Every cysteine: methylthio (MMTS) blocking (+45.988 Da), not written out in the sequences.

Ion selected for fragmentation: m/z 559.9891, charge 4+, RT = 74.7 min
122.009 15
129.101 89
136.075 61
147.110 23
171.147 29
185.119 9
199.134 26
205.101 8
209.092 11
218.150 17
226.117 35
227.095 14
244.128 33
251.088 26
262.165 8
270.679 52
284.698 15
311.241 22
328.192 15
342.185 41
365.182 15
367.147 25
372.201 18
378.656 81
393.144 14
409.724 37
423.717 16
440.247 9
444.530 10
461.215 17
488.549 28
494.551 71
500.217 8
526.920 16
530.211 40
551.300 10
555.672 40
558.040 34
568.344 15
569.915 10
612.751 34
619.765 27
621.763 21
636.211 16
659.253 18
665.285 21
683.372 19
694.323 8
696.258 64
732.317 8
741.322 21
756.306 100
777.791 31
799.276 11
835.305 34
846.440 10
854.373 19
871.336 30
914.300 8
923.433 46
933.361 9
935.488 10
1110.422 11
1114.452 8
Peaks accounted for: {"129.10": "y1-H2O", "136.08": "immonium Y", "147.11": "y1", "218.15": "y2", "226.12": "b2-H2O", "244.13": "b2", "342.19": "b6^2", "367.15": "y3", "378.66": "y6^2", "423.72": "b7^2", "440.25": "internal-KPVD", "494.55": "b12^3", "500.22": "y8^2", "530.21": "y4", "568.34": "b5", "569.92": "b14^3", "612.75": "y10-H2O^2", "619.77": "b10^2", "621.76": "y10^2", "659.25": "y5", "665.29": "y16^3", "683.37": "b6", "696.26": "y11^2", "732.32": "b12-H2O^2", "741.32": "b12^2", "756.31": "y6", "777.79": "y12^2", "835.31": "y13^2", "846.44": "b7", "854.37": "b14^2", "871.34": "y7", "933.36": "y15^2", "1114.45": "y9"}
Leading candidate: DKKPVDYCQDKDPEYCAK
Posterior probability: 0.99
PTMs: only the fixed ones
Elemental formula: C94H145N23O32S4
Calculated monoisotopic mass: 2235.9309 Da
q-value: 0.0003
From protein: ShKT domain-containing protein (HPBE_LOCUS25670, A0A183GSK1)
Residues: 23-40
Order not shown by the fragments: D1-K2, P4-V5

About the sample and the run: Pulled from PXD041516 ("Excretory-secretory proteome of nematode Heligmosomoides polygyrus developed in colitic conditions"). Sample origin: Heligmosomoides polygyrus bakeri. Experimental condition: material: excretory-secretory products; time: L4 stage (6 days post infection). Peptides were generated by digestion with trypsin. Data were collected on LTQ Orbitrap Elite.